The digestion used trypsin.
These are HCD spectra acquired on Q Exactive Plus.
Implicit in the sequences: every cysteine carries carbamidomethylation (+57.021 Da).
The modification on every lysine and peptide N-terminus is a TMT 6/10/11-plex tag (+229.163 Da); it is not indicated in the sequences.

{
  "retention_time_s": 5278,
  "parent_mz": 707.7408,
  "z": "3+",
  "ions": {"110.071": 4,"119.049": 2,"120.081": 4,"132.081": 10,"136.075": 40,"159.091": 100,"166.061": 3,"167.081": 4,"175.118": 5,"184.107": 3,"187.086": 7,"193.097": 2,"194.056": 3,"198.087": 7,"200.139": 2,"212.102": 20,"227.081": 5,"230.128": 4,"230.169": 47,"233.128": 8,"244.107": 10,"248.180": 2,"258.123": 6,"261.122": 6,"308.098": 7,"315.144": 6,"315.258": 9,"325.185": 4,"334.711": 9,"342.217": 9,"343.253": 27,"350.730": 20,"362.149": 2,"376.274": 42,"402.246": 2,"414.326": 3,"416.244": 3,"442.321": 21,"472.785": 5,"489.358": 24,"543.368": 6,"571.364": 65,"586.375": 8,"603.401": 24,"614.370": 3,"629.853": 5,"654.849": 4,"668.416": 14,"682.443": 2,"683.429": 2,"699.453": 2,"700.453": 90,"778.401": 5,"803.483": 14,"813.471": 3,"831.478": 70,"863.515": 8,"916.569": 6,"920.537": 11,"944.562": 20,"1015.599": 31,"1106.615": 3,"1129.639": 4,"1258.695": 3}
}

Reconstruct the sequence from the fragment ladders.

With a charge of 3+, the precursor at m/z 707.7408 amounts to 2120.201 Da as a neutral molecule.

y ladder as read from the C-terminus, with water plus a proton (19.018) as the base:
y1 376.274: +357.256 = K(+229.16)
y2 489.358: +113.084 = L/I
y3 603.401: +114.043 = N
y4 700.453: +97.052 = P
y5 863.515: +163.062 = Y
y6 920.537: +57.022 = G
y7 1106.615: +186.078 = W
Whole peptide (MH+) minus the last y ion: 1014.59 = residues left unassigned

b ions in order from the N-terminus, measured from a proton (1.007):
b1 343.253: +342.246 = L/I with the terminal +229.16
b2 442.321: +99.068 = V
b3 571.364: +129.043 = E
b4 668.416: +97.052 = P
b5 831.478: +163.062 = Y
b6 944.562: +113.084 = L/I
b7 1015.599: +71.037 = A
b9 1258.695: +243.096 = a gap that could be D + Q, or E + N, or G + W

Peptide match IVEPYIAWGYPNLK; calc. mass 2120.208 Da. The steps do not tell L from I, so the letters chosen there are not shown by the ladders.

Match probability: 0.99
Assigned peaks: 136.08 is imm. Y | 159.09 is imm. W | 184.11 is internal-PN-CO | 212.10 is internal-PN | 230.13 is internal-AW-CO | 230.17 is whole tag | 233.13 is internal-PY-CO | 244.11 is internal-WG | 258.12 is internal-AW | 261.12 is internal-PY | 315.14 is internal-AWG | 315.26 is a1 | 325.19 is internal-PNL | 342.22 is y4-NH3 2+ | 343.25 is b1 | 350.73 is y4 2+ | 376.27 is y1 | 414.33 is a2 | 442.32 is b2 | 489.36 is y2 | 543.37 is a3 | 571.36 is b3 | 586.38 is y3-NH3 | 603.40 is y3 | 668.42 is b4 | 682.44 is y4-H2O | 683.43 is y4-NH3 | 700.45 is y4 | 803.48 is a5 | 813.47 is b5-H2O | 831.48 is b5 | 863.52 is y5 | 916.57 is a6 | 920.54 is y6 | 944.56 is b6 | 1015.60 is b7 | 1106.62 is y7 | 1258.70 is b9